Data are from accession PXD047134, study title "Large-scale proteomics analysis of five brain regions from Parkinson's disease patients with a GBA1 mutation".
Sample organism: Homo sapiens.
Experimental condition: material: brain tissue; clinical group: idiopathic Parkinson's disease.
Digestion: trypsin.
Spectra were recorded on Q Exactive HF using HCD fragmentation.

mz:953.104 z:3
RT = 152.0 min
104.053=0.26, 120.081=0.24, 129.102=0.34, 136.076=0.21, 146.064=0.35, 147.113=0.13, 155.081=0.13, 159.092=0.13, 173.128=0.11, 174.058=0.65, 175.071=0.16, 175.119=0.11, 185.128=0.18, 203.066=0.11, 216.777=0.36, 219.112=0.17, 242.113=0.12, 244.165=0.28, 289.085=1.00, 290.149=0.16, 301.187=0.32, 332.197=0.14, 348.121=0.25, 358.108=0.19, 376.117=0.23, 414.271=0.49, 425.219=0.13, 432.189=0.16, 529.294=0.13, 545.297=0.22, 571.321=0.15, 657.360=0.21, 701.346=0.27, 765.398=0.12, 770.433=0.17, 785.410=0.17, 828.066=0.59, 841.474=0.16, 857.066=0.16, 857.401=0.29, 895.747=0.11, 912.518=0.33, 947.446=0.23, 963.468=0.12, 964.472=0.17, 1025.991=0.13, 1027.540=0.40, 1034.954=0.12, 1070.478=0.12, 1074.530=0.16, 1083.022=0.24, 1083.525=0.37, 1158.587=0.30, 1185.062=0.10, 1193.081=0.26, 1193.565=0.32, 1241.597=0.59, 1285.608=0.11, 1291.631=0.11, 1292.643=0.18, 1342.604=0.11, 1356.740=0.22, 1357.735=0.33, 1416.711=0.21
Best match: (+42.01)-MDSPGYNC(+57.02)FVDKDKMDAAIQDLGPK (99%)
Chemical formula: C122H189N31O42S3; Monoisotopic mass: 2856.2769 Da; Share of listed intensity explained: 72%; Backbone bonds with an ion: 19 of 24; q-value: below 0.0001; From protein: TBC1 domain family member 24 (TBC1D24, Q9ULP9); Position in protein: 1-25; Precursor neutral mass: 2856.290 Da
Fragment matches:
104.053=0.26 <imm. M>, 120.081=0.24 <imm. F>, 129.102=0.34 <y1-H2O>, 136.076=0.21 <imm. Y>, 146.064=0.35 <a1>, 147.113=0.13 <y1>, 155.081=0.13 <PG internal>, 159.092=0.13 <unknown>, 173.128=0.11 <unknown>, 174.058=0.65 <b1>, 175.071=0.16 <DS-CO internal>, 175.119=0.11 <unknown>, 185.128=0.18 <AI internal>, 203.066=0.11 <DS internal>, 216.777=0.36 <unknown>, 219.112=0.17 <unknown>, 242.113=0.12 <SPG internal>, 244.165=0.28 <y2>, 289.085=1.00 <b2>, 290.149=0.16 <unknown>, 301.187=0.32 <y3>, 332.197=0.14 <unknown>, 348.121=0.25 <a3>, 358.108=0.19 <b3-H2O>, 376.117=0.23 <b3>, 414.271=0.49 <y4>, 425.219=0.13 <unknown>, 432.189=0.16 <PGYN internal>, 529.294=0.13 <y5>, 545.297=0.22 <unknown>, 571.321=0.15 <unknown>, 657.360=0.21 <y6>, 701.346=0.27 <y13 2+>, 765.398=0.12 <y14 2+>, 770.433=0.17 <y7>, 785.410=0.17 <unknown>, 828.066=0.59 <y22 3+>, 841.474=0.16 <y8>, 857.066=0.16 <y23 3+>, 857.401=0.29 <y23 3+ isotope>, 895.747=0.11 <unknown>, 912.518=0.33 <y9>, 947.446=0.23 <unknown>, 963.468=0.12 <unknown>, 964.472=0.17 <unknown>, 1025.991=0.13 <y18 2+>, 1027.540=0.40 <y10>, 1034.954=0.12 <unknown>, 1070.478=0.12 <unknown>, 1074.530=0.16 <y19-NH3 2+>, 1083.022=0.24 <y19 2+>, 1083.525=0.37 <y19 2+ isotope>, 1158.587=0.30 <y11>, 1185.062=0.10 <unknown>, 1193.081=0.26 <y21 2+>, 1193.565=0.32 <unknown>, 1241.597=0.59 <y22 2+>, 1285.608=0.11 <unknown>, 1291.631=0.11 <unknown>, 1292.643=0.18 <unknown>, 1342.604=0.11 <y24 2+>, 1356.740=0.22 <unknown>, 1357.735=0.33 <unknown>, 1416.711=0.21 <unknown>